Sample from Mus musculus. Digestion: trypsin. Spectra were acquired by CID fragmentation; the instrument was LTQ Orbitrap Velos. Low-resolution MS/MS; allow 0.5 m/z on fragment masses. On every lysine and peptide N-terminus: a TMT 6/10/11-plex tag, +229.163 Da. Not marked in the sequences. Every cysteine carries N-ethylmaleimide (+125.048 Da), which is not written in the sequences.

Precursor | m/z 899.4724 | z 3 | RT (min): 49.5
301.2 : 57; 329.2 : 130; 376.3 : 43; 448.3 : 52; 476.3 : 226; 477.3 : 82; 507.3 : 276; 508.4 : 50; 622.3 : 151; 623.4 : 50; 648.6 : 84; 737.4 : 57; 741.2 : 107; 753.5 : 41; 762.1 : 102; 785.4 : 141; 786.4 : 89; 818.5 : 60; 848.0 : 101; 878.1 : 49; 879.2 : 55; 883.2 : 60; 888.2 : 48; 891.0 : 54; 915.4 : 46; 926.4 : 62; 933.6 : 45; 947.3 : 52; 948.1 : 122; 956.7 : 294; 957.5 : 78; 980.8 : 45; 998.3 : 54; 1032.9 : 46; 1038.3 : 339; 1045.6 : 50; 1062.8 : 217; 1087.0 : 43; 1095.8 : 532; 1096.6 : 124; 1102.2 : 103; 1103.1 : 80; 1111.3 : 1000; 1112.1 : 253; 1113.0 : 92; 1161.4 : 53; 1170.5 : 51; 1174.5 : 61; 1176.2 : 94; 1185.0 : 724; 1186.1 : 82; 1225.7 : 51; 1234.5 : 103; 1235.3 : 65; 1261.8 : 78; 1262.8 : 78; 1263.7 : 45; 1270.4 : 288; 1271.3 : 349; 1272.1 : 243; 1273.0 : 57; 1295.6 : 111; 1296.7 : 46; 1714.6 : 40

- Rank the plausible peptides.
  * VFPPDEMEQVSNKDDMK - very high

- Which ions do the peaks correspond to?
  y15^2 1111.3, y16^2 1185.0, b15^2 1095.8, b14^2 1038.3, y12^2 956.7, y2 507.3, b2 476.3, y14^2 1062.8, y3 622.3, b5 785.4, b1 329.2, y7 1295.6, y15^3 741.2, y15-H2O^2 1102.2, y9^2 762.1, b5 isotope 786.4, y7^2 648.6, b2 isotope 477.3, b8 1174.5, a1 301.2, y4 737.4, a2 448.3, b7 1045.6, y3 isotope 623.4, y2 isotope 508.4, y7 isotope 1296.7, y1 376.3

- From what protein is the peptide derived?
  Mitochondrial carrier homolog 1 (Mtch1, Q791T5), residues 172 to 188.

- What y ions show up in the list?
  y1, y2, y3, y4, y7, y9, y12, y14, y15 and y16.